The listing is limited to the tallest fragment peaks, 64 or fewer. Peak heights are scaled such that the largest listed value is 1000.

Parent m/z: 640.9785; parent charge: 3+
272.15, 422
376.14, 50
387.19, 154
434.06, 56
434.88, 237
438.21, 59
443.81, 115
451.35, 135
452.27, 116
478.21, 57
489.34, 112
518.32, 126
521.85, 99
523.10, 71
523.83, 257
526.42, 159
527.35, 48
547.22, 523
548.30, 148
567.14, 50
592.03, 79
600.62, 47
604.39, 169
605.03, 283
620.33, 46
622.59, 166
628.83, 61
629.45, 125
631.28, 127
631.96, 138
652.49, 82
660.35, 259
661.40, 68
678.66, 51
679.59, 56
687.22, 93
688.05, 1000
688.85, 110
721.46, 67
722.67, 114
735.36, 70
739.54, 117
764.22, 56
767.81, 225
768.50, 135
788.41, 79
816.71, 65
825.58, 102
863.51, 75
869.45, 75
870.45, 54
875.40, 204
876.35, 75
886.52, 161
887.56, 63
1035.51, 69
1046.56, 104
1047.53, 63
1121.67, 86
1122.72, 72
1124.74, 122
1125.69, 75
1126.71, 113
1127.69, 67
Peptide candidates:
  (tmtpro)-AIYSFC(cam)SQIC(cam)DPR 99%
PTMs: a TMTpro tag on the N-terminus, carbamidomethylation on C6 and carbamidomethylation on C10 | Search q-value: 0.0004 | Protein: Pre-mRNA-splicing factor SYF1 (XAB2, Q9HCS7) | Protein positions: 686-698 | Organism: Homo sapiens | Measured neutral mass: 1919.914 Da | Order not shown by the fragments: P12-R13
Explained peaks:
m/z 272.15: y2
m/z 376.14: b1
m/z 387.19: y3
m/z 438.21: y7++
m/z 489.34: b2
m/z 518.32: y8++
m/z 523.83: b6++
m/z 547.22: y4
m/z 548.30: y4 M+1
m/z 592.03: y9++
m/z 631.28: b8++
m/z 652.49: b3
m/z 660.35: y5
m/z 661.40: y5 M+1
m/z 688.05: b9++
m/z 721.46: b4-H2O
m/z 739.54: b4
m/z 767.81: b10++
m/z 788.41: y6
m/z 825.58: b11++
m/z 875.40: y7
m/z 876.35: y7 M+1
m/z 886.52: b5
m/z 887.56: b5 M+1
m/z 1035.51: y8
m/z 1046.56: b6
m/z 1047.53: b6 M+1

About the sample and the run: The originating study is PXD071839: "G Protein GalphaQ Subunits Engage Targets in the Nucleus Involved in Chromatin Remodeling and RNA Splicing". The sample is from Homo sapiens. Sample conditions: strain: HEK293A; material: cells; extract: streptavidin pulldown of biotinylated proteins; multiplexed conditions: Galphaq(Q209L)-TurboID, Galphaq(wild type)-TurboID, TurboID-CaaX control. Digestion of the proteins employed trypsin. Note that the data were acquired on Orbitrap Fusion with CID fragmentation. The fragment scans are low resolution (about ±0.5 m/z).